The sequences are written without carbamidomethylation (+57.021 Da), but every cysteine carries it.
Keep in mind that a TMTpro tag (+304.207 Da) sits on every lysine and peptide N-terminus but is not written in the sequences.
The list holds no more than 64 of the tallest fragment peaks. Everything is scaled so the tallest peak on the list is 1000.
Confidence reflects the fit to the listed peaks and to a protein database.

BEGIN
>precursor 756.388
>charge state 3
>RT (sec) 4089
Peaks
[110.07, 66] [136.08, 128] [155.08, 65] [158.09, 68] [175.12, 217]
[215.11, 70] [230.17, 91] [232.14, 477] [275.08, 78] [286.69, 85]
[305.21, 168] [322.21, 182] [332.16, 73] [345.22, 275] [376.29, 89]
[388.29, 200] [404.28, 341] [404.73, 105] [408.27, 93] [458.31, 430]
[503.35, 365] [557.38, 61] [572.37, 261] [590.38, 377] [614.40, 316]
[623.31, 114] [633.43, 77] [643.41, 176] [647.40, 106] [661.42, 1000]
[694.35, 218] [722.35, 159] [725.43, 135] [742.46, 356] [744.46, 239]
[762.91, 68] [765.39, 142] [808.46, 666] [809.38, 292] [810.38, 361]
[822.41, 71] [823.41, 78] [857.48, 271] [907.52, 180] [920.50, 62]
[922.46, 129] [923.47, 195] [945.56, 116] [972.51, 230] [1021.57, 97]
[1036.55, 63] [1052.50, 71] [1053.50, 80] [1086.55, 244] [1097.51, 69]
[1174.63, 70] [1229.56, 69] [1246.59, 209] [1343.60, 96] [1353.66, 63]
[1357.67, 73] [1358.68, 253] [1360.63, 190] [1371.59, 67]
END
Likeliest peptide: VVSAM[Oxidation]VNCNDDQGVLLGR
Reliability: very strong, 99%
Other possibilities: -
Modified residues: oxidation on M5
Matched intensity: 66%
Bond coverage: 17 of 17
Source protein: Protein-glutamine gamma-glutamyltransferase 2 (Tgm2, P21981)
Position in protein: 223-240
Species: Mus musculus
Order taken from the database: none
Peak labels:
158.09,y1-NH3
175.12,y1
215.11,y2-NH3
232.14,y2
275.08,internal NC
305.21,whole tag
345.22,y3
376.29,a1
404.28,b1
458.31,y4
503.35,b2
557.38,y5
572.37,b3-H2O
590.38,b3
614.40,y6
633.43,a4
643.41,b4-H2O
661.42,b4
725.43,y7-NH3
742.46,y7
744.46,b5-CH4SO
808.46,b5
857.48,y8
907.52,b6
972.51,y9
1021.57,b7
1086.55,y10
1229.56,y11-NH3
1246.59,y11
1343.60,y12-NH3
1360.63,y12

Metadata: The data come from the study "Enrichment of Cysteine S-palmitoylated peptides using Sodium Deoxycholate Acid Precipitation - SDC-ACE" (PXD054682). Species in the dataset: Acyrthosiphon pisum and Mus musculus. Experimental condition: material: tissue membrane protein fraction (pooled TMT mix of six tissues); tmt channels: kidney, heart, brain, liver, brown adipose tissue, white adipose tissue (2 replicates each), tissue mixture; extract: SDC-ACE enriched de-palmitoylated peptides; method: TMTpro labelling, high pH RP fractionation, Orbitrap Exploris 480, HCD; fraction: high pH fraction 05. Protein digestion was performed with trypsin. The experiment used HCD for fragmentation.